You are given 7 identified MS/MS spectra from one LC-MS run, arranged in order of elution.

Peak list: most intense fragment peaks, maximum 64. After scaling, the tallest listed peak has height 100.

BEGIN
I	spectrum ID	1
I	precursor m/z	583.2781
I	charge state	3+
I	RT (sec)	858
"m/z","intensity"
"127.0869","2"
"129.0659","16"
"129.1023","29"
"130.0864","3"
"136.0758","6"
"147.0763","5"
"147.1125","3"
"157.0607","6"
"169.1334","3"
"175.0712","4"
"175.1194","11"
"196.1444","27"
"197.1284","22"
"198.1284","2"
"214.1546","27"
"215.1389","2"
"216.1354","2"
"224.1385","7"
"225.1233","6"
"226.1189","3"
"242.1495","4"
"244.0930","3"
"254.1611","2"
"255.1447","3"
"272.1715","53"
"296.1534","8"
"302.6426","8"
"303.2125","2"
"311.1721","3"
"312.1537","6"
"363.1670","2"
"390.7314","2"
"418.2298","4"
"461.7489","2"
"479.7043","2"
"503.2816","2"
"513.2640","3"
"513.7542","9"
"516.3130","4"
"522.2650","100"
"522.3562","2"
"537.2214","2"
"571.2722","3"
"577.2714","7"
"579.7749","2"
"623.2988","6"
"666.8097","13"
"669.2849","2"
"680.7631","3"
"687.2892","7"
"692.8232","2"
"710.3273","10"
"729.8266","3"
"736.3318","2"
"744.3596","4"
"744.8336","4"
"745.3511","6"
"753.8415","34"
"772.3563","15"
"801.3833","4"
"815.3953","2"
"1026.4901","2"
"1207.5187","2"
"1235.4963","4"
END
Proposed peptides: {"QISSSSDPQSSSREPR": 0.99}
Share of listed intensity explained: 62%
Bonds covered: 8 of 15
Neutral mass: 1746.812 Da
Explained peaks: internal-SS-CO 147.0763 | internal-SS-H2O 157.0607 | internal-SS 175.0712 | y(1) 175.1194 | a(2) 214.1546 | b(2)-H2O 224.1385 | b(2)-NH3 225.1233 | internal-PQ 226.1189 | b(2) 242.1495 | y(2)-H2O 254.1611 | y(2)-NH3 255.1447 | y(2) 272.1715 | b(3)-H2O 311.1721 | b(3)-NH3 312.1537 | y(9)-H2O++ 513.2640 | y(9)-NH3++ 513.7542 | y(9)++ 522.2650 | p-H2O+++ 577.2714 | y(10)++ 579.7749 | y(11)++ 623.2988 | y(12)++ 666.8097 | b(7)-H2O 687.2892 | y(13)++ 710.3273 | b(14)-H2O++ 729.8266 | y(14)-H2O++ 744.8336 | y(14)++ 753.8415 | y(7)-NH3 801.3833 | y(9)-NH3 1026.4901

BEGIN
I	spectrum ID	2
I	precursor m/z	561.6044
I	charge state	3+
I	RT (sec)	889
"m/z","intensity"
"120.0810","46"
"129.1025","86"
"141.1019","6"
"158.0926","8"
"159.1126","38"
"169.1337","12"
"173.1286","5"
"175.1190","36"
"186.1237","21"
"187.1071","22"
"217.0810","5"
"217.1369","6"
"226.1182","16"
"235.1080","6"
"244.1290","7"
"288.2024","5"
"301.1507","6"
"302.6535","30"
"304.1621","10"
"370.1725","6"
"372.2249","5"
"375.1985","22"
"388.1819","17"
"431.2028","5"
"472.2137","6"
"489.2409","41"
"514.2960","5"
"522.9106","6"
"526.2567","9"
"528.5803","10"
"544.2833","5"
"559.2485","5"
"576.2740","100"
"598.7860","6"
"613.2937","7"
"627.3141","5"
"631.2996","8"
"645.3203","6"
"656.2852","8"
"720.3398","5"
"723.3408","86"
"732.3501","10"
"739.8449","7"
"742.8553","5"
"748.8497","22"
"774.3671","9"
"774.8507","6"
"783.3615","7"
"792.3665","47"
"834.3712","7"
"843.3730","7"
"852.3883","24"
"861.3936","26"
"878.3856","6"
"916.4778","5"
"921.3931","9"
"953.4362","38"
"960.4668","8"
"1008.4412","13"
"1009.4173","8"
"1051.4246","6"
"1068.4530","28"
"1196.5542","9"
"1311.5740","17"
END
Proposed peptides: {"VSGKDKDTEFSNAER": 0.99}
Share of listed intensity explained: 70%
Bonds covered: 14 of 14
Neutral mass: 1681.791 Da
Explained peaks: immonium F 120.0810 | y(1)-NH3 158.0926 | a(2) 159.1126 | y(1) 175.1190 | internal-GK 186.1237 | b(2) 187.1071 | internal-DT 217.0810 | b(3)-H2O 226.1182 | internal-FS 235.1080 | b(3) 244.1290 | internal-GKD 301.1507 | y(2) 304.1621 | b(4) 372.2249 | y(3) 375.1985 | internal-SGKD 388.1819 | y(4)-NH3 472.2137 | y(4) 489.2409 | y(14)+++ 528.5803 | y(5)-NH3 559.2485 | y(5) 576.2740 | y(10)++ 598.7860 | y(11)++ 656.2852 | y(12)++ 720.3398 | y(6) 723.3408 | y(13)-H2O++ 739.8449 | y(13)++ 748.8497 | y(14)-H2O++ 783.3615 | y(14)++ 792.3665 | y(7)-H2O 834.3712 | y(7) 852.3883 | y(8) 953.4362 | b(9) 960.4668 | y(9)-NH3 1051.4246 | y(9) 1068.4530 | y(10) 1196.5542 | y(11) 1311.5740

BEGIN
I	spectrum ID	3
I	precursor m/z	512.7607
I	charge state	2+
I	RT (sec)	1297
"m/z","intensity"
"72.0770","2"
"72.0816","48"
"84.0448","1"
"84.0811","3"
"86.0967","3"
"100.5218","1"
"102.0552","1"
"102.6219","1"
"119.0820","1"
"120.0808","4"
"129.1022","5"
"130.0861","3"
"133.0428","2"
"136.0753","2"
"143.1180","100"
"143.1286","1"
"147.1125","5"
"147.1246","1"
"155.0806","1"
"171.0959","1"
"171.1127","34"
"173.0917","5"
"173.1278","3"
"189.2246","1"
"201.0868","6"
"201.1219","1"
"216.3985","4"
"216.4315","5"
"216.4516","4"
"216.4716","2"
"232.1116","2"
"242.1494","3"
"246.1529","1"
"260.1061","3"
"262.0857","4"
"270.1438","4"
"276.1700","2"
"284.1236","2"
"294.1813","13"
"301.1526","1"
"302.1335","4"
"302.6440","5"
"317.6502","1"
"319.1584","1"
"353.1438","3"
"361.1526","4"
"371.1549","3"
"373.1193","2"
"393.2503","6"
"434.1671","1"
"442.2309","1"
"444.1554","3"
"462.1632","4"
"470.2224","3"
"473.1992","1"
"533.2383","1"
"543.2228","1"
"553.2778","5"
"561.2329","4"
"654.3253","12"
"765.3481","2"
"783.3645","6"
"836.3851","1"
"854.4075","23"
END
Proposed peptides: {"AVAETC(cam)VFK": 0.99}
Share of listed intensity explained: 81%
Bonds covered: 7 of 8
Neutral mass: 1023.507 Da
Explained peaks: immonium V 72.0816 | immonium E-H2O 84.0448 | immonium K-NH3 84.0811 | immonium E 102.0552 | immonium F 120.0808 | y(1)-H2O 129.1022 | y(1)-NH3 130.0861 | immonium C(cam) 133.0428 | a(2) 143.1180 | y(1) 147.1125 | b(2) 171.1127 | internal-AE-CO 173.0917 | internal-AE 201.0868 | internal-C(cam)V-CO 232.1116 | b(3) 242.1494 | internal-C(cam)V 260.1061 | internal-TC(cam) 262.0857 | y(2)-H2O 276.1700 | internal-AET-H2O 284.1236 | y(2) 294.1813 | internal-AET 302.1335 | y(5)-NH3++ 319.1584 | internal-TC(cam)V 361.1526 | y(3) 393.2503 | internal-AETC(cam) 462.1632 | y(4) 553.2778 | y(5) 654.3253 | y(6)-H2O 765.3481 | y(6) 783.3645 | y(7)-H2O 836.3851 | y(7) 854.4075

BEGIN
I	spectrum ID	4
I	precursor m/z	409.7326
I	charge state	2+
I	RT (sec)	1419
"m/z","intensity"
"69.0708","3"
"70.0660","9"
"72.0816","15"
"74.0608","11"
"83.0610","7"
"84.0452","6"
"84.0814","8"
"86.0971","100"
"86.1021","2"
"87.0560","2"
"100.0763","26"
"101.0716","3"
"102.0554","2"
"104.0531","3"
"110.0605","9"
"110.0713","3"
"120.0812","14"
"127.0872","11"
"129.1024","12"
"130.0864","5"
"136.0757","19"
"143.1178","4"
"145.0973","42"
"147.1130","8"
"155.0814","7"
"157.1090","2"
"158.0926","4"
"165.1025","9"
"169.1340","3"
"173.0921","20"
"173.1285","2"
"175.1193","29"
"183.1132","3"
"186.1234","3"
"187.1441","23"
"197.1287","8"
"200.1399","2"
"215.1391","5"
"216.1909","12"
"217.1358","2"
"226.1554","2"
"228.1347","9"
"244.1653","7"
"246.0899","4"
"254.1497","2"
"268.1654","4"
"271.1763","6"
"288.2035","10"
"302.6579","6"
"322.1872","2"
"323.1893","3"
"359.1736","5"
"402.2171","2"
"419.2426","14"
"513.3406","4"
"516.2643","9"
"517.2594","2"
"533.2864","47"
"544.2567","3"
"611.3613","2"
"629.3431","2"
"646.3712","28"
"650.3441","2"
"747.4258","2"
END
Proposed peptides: {"ATLNMLR": 0.99}
Share of listed intensity explained: 63%
Bonds covered: 6 of 6
Neutral mass: 817.451 Da
Explained peaks: immonium T 74.0608 | immonium L/I 86.0971 | immonium N 87.0560 | immonium M 104.0531 | a(2) 145.0973 | b(2)-H2O 155.0814 | y(1)-H2O 157.1090 | y(1)-NH3 158.0926 | b(2) 173.0921 | y(1) 175.1193 | internal-TL-CO 187.1441 | internal-TL-H2O 197.1287 | internal-LN-CO 200.1399 | internal-TL 215.1391 | internal-LN 228.1347 | internal-NM 246.0899 | b(3)-H2O 268.1654 | y(2)-NH3 271.1763 | y(2) 288.2035 | internal-LNM 359.1736 | y(3)-NH3 402.2171 | y(3) 419.2426 | y(4)-NH3 516.2643 | y(4) 533.2864 | y(5)-NH3 629.3431 | y(5) 646.3712 | y(6) 747.4258

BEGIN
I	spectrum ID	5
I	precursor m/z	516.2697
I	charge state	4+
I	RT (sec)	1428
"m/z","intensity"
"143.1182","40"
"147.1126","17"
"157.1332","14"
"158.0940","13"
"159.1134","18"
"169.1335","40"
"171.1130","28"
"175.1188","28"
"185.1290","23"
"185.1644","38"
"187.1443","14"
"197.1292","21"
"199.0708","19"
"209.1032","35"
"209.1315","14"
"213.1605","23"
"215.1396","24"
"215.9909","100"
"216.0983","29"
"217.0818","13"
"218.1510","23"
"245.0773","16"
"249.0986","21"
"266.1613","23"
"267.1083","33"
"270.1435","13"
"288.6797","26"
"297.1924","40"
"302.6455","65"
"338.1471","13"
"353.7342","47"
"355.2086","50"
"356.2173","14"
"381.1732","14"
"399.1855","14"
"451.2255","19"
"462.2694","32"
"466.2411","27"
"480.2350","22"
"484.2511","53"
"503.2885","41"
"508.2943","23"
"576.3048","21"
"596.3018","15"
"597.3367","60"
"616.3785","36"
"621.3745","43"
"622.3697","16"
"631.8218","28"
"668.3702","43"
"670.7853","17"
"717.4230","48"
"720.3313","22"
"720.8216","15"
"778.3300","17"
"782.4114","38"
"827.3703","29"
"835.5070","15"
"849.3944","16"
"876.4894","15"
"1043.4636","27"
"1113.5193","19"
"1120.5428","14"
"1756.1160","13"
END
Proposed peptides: {"HKIELLTNSDENAIEHAK": 0.99}
Share of listed intensity explained: 32%
Bonds covered: 13 of 17
Neutral mass: 2061.050 Da
Explained peaks: y(1) 147.1126 | y(2) 218.1510 | b(2) 266.1613 | internal-EHA 338.1471 | y(3) 355.2086 | internal-IEL 356.2173 | y(4)-H2O 466.2411 | y(4) 484.2511 | b(4) 508.2943 | b(10)++ 576.3048 | y(5) 597.3367 | b(5) 621.3745 | b(11)-H2O++ 631.8218 | y(6) 668.3702 | b(6)-NH3 717.4230 | y(7) 782.4114 | b(7) 835.5070 | y(10) 1113.5193

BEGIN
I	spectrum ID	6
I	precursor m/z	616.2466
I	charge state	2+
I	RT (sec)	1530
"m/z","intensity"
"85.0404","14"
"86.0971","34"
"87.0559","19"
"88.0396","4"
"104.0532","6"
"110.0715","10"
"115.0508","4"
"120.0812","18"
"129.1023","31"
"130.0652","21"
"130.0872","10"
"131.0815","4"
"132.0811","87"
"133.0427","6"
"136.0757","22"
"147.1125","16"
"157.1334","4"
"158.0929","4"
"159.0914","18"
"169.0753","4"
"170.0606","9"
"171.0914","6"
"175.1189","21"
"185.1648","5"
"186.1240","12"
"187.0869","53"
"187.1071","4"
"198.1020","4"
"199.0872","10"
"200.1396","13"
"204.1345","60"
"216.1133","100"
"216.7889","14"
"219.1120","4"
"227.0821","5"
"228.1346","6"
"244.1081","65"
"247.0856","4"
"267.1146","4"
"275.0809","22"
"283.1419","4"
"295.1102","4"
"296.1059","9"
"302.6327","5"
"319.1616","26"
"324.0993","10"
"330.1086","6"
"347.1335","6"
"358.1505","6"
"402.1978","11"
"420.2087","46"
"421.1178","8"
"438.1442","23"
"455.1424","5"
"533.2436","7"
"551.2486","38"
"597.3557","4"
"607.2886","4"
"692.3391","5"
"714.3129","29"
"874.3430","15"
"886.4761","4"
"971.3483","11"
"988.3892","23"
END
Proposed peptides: {"GWNC(cam)YMTDGK": 0.99}
Share of listed intensity explained: 62%
Bonds covered: 8 of 9
Neutral mass: 1230.479 Da
Explained peaks: immonium N 87.0559 | immonium D 88.0396 | immonium M 104.0532 | y(1)-H2O 129.1023 | y(1)-NH3 130.0872 | immonium C(cam) 133.0427 | immonium Y 136.0757 | y(1) 147.1125 | immonium W 159.0914 | y(2)-H2O 186.1240 | y(2)-NH3 187.1071 | y(2) 204.1345 | a(2) 216.1133 | b(2) 244.1081 | internal-NC(cam)-CO 247.0856 | internal-YM-CO 267.1146 | internal-NC(cam) 275.0809 | internal-YM 295.1102 | internal-C(cam)Y-CO 296.1059 | y(3) 319.1616 | internal-C(cam)Y 324.0993 | b(3) 358.1505 | y(4)-H2O 402.1978 | y(4) 420.2087 | internal-NC(cam)Y 438.1442 | internal-C(cam)YM 455.1424 | y(5)-H2O 533.2436 | y(5) 551.2486 | y(6) 714.3129 | y(7) 874.3430 | y(8) 988.3892

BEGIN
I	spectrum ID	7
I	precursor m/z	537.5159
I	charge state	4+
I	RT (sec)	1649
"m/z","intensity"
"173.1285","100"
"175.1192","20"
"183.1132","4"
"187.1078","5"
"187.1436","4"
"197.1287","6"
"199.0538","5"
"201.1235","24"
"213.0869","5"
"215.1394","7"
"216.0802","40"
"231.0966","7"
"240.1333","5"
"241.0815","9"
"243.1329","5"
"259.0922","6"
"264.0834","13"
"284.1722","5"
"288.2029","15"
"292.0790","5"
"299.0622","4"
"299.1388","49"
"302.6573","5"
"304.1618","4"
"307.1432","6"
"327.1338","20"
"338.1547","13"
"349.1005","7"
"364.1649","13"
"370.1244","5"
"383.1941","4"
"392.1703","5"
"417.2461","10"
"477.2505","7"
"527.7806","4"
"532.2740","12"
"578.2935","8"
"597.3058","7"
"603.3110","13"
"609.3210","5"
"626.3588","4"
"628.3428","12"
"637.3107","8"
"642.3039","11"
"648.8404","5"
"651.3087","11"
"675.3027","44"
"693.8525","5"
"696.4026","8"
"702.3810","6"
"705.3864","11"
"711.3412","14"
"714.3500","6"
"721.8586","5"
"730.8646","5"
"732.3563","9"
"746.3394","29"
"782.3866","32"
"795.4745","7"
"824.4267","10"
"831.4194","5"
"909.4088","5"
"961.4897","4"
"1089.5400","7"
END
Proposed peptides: {"SLEEEVENKGAHLNAYTSR": 0.99}
Share of listed intensity explained: 27%
Bonds covered: 9 of 18
Neutral mass: 2146.034 Da
Explained peaks: a(2) 173.1285 | y(1) 175.1192 | b(2)-H2O 183.1132 | b(2) 201.1235 | y(5) 597.3058 | y(11)++ 609.3210 | y(6) 711.3412 | y(13)-H2O++ 721.8586 | y(13)++ 730.8646 | y(7) 824.4267 | y(8) 961.4897 | y(10) 1089.5400

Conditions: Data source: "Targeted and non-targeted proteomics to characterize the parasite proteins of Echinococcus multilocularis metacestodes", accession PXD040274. Organism(s): Echinococcus multilocularis. The study characterises the proteome of in vitro grown Echinococcus multilocularis metacestodes, comparing vesicle tissue, vesicle fluid and conditioned culture medium, plus vesicle fluid from infected mice, and uses targeted proteomics to follow uptake of HA-tagged antigen B subunits. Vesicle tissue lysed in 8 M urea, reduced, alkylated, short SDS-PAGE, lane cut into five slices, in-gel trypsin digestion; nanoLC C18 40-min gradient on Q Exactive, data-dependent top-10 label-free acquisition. The sample: material: metacestode vesicle tissue; method: nanoLC C18, Q Exactive, data-dependent label-free. Protein digestion was performed with trypsin. MS2 fragmentation method: HCD.